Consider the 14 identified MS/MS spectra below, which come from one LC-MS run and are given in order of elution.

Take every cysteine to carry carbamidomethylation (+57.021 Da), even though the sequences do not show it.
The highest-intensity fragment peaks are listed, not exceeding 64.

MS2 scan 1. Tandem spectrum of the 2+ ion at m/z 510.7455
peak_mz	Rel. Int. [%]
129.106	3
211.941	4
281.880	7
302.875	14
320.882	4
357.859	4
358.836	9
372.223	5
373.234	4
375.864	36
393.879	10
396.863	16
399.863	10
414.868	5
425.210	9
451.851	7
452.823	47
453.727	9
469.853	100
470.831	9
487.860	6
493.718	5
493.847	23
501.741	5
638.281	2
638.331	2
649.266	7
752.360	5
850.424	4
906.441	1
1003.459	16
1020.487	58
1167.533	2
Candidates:
1) NGPNEHPGAK	0.90
Formula: C42H65N15O15 | Error: -2.0 ppm | Explained intensity: 23% | Precursor neutral mass: 1019.476 Da
Fragment annotation:
mz,ion
372.223,y_4
425.210,y_8^2
453.727,y_9^2
501.741,precursor-H2O^2
638.331,y_6
649.266,b_6
752.360,y_7
906.441,y_9
1020.487,precursor

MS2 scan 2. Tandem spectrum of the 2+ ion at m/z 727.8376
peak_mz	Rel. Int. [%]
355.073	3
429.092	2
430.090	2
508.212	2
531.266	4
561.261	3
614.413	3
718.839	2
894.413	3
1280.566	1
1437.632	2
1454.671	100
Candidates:
1) FMDTRKDEQER	0.90
Formula: C59H95N19O22S | Error: -0.9 ppm | Explained intensity: 89% | Precursor neutral mass: 1453.661 Da
Fragment annotation:
mz,ion
531.266,y_8^2
561.261,y_4
718.839,precursor-H2O^2
894.413,b_7
1280.566,b_10
1454.671,precursor

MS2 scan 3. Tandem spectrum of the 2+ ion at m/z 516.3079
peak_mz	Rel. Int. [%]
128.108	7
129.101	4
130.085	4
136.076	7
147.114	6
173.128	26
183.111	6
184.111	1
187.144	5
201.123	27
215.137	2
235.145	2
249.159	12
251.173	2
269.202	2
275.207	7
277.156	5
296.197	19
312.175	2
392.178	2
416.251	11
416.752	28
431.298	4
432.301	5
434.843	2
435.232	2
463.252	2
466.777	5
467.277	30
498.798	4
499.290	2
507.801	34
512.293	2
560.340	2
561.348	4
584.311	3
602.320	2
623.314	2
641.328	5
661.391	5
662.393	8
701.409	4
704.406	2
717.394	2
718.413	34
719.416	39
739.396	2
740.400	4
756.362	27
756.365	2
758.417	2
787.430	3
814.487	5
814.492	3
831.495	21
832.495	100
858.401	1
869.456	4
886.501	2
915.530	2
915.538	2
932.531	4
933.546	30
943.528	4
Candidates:
1) VTLGTEGVKK	0.99
Formula: C45H82N12O15 | Error: -1.0 ppm | Explained intensity: 36% | Precursor neutral mass: 1030.601 Da
Fragment annotation:
mz,ion
129.101,y_1-H2O
130.085,y_1-NH3
147.114,y_1
173.128,a_2
183.111,b_2-H2O
201.123,b_2
275.207,y_2
296.197,b_3-H2O
416.251,y_8^2
431.298,y_4
466.777,y_9^2
507.801,precursor-NH3^2
560.340,y_5
661.391,y_6
718.413,y_7
739.396,b_8-H2O
831.495,y_8
915.530,y_9-NH3
932.531,y_9

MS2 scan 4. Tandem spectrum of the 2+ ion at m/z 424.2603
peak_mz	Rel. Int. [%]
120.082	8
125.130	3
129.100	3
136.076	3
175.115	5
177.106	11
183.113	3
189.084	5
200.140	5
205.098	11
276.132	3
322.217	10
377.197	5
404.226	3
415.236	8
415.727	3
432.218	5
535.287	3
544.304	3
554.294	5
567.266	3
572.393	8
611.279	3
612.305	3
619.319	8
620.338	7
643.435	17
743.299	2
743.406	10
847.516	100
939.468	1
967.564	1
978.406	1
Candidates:
1) GFAGVIKR	0.95
Formula: C39H66N12O9 | Error: -1.8 ppm | Explained intensity: 66% | Precursor neutral mass: 846.506 Da
Fragment annotation:
mz,ion
120.082,immonium F
175.115,y_1
177.106,a_2
205.098,b_2
276.132,b_3
322.217,y_6^2
432.218,b_5
572.393,y_5
643.435,y_6
847.516,precursor

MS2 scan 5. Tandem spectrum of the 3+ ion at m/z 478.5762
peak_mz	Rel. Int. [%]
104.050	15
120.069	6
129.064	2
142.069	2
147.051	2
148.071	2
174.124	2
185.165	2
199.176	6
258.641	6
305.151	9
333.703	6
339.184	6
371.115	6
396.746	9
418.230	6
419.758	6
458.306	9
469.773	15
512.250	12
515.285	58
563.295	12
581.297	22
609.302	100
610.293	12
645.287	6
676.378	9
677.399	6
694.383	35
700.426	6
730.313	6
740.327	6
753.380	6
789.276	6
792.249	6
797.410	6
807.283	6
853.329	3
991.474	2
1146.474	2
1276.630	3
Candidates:
1) QTHTIIMPSYSR	0.90
Formula: C62H100N18O19S | Error: -4.5 ppm | Explained intensity: 50% | Precursor neutral mass: 1432.707 Da
Fragment annotation:
mz,ion
104.050,immonium M
305.151,y_5^2
339.184,a_3
512.250,y_4
563.295,b_5-H2O
581.297,b_5
609.302,y_5
676.378,b_6-H2O
694.383,b_6
740.327,y_6

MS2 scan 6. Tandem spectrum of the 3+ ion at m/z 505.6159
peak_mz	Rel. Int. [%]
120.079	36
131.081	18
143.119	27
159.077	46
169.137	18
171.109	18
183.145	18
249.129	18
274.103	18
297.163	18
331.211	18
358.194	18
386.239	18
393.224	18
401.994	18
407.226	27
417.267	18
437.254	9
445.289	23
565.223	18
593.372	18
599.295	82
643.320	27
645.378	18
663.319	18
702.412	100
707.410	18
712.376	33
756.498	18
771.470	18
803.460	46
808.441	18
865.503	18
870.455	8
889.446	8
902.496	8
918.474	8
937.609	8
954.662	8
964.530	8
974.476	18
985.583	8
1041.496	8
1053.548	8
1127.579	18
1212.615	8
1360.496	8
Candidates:
1) HLGSFGITGSLGLQK	0.90
Formula: C68H111N19O20 | Error: +0.4 ppm | Explained intensity: 35% | Precursor neutral mass: 1513.826 Da
Fragment annotation:
mz,ion
120.079,immonium F
393.224,y_8-H2O^2
599.295,b_6
702.412,y_7
712.376,b_7
803.460,y_8
870.455,b_9
1127.579,b_12

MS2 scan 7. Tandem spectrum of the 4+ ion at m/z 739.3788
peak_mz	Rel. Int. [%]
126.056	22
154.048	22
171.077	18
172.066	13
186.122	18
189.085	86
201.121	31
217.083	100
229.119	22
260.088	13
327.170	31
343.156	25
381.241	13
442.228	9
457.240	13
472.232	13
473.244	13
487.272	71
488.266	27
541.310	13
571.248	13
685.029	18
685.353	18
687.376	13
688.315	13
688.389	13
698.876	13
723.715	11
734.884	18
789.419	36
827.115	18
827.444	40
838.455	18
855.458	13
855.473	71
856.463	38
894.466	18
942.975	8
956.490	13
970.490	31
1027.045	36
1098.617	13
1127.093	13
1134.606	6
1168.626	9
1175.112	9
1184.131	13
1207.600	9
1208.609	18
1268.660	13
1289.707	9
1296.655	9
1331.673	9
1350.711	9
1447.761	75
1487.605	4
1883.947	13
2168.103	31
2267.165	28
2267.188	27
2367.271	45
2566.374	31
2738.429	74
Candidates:
1) SEGDSLVVDGHSIKVFGEKDPASIPWGK	0.90
Formula: C132H204N34O43 | Error: +1.3 ppm | Explained intensity: 55% | Precursor neutral mass: 2953.486 Da
Fragment annotation:
mz,ion
186.122,y_2-H2O
189.085,a_2
201.121,SL internal
217.083,b_2
260.088,GDS internal
487.272,y_4
685.029,y_19^3
687.376,y_6
688.315,b_7
734.884,precursor-H2O^4
789.419,y_22^3
827.115,y_23^3
827.444,y_23^3 M+1
838.455,y_8-NH3
855.473,y_8
894.466,y_25^3
956.490,y_27^3
970.490,y_9
1027.045,y_19^2
1175.112,y_22-NH3^2
2168.103,y_20
2267.188,y_21
2566.374,y_24
2738.429,y_26

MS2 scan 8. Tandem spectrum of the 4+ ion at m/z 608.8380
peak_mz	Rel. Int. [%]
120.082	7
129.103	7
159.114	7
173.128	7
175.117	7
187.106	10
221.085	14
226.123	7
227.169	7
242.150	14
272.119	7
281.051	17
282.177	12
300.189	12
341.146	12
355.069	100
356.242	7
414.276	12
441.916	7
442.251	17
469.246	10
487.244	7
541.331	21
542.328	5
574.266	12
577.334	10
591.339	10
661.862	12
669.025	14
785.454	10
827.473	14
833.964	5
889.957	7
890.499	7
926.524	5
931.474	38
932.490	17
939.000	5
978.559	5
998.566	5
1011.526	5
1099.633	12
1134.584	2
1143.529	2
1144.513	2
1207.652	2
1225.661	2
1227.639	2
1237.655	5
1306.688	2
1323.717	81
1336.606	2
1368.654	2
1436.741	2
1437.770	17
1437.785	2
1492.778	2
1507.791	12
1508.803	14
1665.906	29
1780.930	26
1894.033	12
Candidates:
1) VSLIQIDGVANPQDAKFYLGKR	0.90
Formula: C110H178N30O32 | Error: +0.2 ppm | Explained intensity: 18% | Precursor neutral mass: 2431.323 Da
Fragment annotation:
mz,ion
120.082,immonium F
159.114,a_2
175.117,y_1
187.106,b_2
282.177,b_3-H2O
300.189,b_3
541.331,b_5
661.862,y_11^2
889.957,y_16^2
978.559,b_10-H2O
1207.652,b_12
1225.661,y_10
1436.741,y_12
1507.791,y_13
1508.803,y_13 M+1

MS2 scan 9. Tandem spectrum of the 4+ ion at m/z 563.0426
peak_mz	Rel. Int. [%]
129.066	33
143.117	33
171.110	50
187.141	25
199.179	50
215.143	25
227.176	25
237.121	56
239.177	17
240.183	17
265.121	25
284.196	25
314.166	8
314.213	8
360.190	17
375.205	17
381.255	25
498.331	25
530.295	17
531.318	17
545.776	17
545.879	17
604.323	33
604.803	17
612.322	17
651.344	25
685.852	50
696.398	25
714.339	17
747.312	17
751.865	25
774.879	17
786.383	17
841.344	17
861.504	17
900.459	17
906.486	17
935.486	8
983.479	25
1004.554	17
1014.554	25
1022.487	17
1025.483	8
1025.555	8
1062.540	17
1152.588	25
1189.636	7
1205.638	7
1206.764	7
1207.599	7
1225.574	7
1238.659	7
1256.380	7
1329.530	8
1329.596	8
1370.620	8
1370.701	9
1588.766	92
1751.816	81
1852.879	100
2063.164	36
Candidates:
1) VAIITYSMYGHIHTMAEAIK	0.90
Formula: C102H161N25O28S2 | Error: +1.3 ppm | Explained intensity: 45% | Precursor neutral mass: 2248.141 Da
Fragment annotation:
mz,ion
143.117,a_2
171.110,b_2
227.176,II internal
265.121,TY internal
284.196,b_3
314.213,y_3-NH3
498.331,b_5
531.318,y_5
604.323,y_11^2
685.852,y_12^2
786.383,y_14-NH3^2
900.459,y_8
983.479,y_17^2
1189.636,y_11-H2O
1370.701,y_12
1588.766,y_14
1751.816,y_15
1852.879,y_16

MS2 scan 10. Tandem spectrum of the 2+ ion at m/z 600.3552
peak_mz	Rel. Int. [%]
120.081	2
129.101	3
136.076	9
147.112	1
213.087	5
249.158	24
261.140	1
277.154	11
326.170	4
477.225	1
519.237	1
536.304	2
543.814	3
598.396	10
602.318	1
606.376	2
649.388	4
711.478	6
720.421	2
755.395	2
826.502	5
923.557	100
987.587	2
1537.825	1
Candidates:
1) LYPDLPIIAGK	0.99
Formula: C58H94N12O15 | Error: -0.3 ppm | Explained intensity: 93% | Precursor neutral mass: 1198.696 Da
Fragment annotation:
mz,ion
129.101,y_1-H2O
136.076,immonium Y
147.112,y_1
213.087,PD internal
249.158,a_2
277.154,b_2
326.170,PDL internal
536.304,PDLPI internal
543.814,y_10^2
598.396,y_6
602.318,b_5
649.388,PDLPII internal
711.478,y_7
826.502,y_8
923.557,y_9

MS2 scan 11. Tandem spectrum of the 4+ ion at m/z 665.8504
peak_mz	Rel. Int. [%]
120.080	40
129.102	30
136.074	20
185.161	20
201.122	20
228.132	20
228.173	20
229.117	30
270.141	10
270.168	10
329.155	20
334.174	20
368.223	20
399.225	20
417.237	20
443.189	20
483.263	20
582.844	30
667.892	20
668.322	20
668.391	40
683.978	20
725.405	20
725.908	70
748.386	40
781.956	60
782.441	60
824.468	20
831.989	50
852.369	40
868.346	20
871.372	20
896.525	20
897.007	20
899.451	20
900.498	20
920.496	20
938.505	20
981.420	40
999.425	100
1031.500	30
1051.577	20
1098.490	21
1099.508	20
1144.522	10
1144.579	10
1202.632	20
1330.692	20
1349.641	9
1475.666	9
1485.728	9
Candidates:
1) IPGGDVEDSEVLDGILLNKDVTHPK	0.90
Formula: C116H190N30O41 | Error: +0.8 ppm | Explained intensity: 40% | Precursor neutral mass: 2659.372 Da
Fragment annotation:
mz,ion
129.102,y_1-H2O
399.225,LDGI internal
582.844,y_10^2
667.892,y_12^2
668.322,b_7
725.405,y_13^2
781.956,y_14^2
824.468,y_7
852.369,b_9-H2O
920.496,y_8-H2O
938.505,y_8
981.420,b_10-H2O
999.425,b_10
1031.500,b_20-H2O^2
1051.577,y_9
1098.490,b_11
1330.692,precursor^2

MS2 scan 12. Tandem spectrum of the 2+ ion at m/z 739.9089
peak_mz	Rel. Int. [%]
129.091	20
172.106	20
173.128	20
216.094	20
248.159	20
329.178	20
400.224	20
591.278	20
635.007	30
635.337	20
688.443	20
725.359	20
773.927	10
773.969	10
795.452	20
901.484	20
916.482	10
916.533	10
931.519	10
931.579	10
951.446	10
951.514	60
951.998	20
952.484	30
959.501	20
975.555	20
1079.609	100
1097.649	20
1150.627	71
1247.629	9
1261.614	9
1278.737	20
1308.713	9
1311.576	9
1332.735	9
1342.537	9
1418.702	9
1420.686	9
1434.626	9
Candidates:
1) SLQAYDLVLDITK	0.90
Formula: C67H111N15O22 | Error: +0.3 ppm | Explained intensity: 33% | Precursor neutral mass: 1477.803 Da
Fragment annotation:
mz,ion
173.128,a_2
248.159,y_2
329.178,b_3
400.224,b_4
916.533,y_8
1079.609,y_9
1150.627,y_10

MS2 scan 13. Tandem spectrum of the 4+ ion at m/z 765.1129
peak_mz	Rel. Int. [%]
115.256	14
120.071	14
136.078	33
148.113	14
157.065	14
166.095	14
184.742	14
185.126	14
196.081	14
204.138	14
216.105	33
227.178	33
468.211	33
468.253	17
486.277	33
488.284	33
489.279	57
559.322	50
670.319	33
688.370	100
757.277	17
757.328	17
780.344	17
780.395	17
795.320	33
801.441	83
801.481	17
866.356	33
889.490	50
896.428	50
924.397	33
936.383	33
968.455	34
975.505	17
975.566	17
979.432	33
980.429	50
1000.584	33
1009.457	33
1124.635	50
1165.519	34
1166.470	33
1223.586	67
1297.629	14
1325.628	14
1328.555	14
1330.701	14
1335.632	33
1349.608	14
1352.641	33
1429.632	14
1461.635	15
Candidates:
1) AVEEHGQDIDALANELEGDYSLEAAEIR	0.90
Formula: C129H201N35O51 | Error: +0.5 ppm | Explained intensity: 35% | Precursor neutral mass: 3056.422 Da
Fragment annotation:
mz,ion
136.078,immonium Y
488.284,y_4
559.322,y_5
688.370,y_6
801.441,y_7
866.356,b_8
979.432,b_9
1165.519,b_11
1223.586,y_11
1335.632,y_12-NH3
1349.608,b_13
1352.641,y_12

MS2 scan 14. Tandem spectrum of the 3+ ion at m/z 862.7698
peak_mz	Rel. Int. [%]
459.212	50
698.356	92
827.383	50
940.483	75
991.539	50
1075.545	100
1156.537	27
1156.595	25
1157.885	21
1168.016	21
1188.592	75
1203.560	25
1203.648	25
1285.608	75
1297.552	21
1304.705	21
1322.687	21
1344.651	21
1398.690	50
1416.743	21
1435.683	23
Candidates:
1) KIDQVAYEAGILESELEPFGSYK	0.90
Formula: C118H180N26O39 | Error: -1.0 ppm | Explained intensity: 58% | Precursor neutral mass: 2585.288 Da
Fragment annotation:
mz,ion
459.212,LESE internal
698.356,y_6
827.383,y_7
940.483,y_8
1075.545,b_10
1156.537,y_10
1285.608,y_11
1398.690,y_12

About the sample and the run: Experimental condition: organism: Schwanniomyces etchellsii; strain: CECT 11406; material: yeast cells. enzyme=trypsin. Acquisition instrument: TripleTOF 6600+.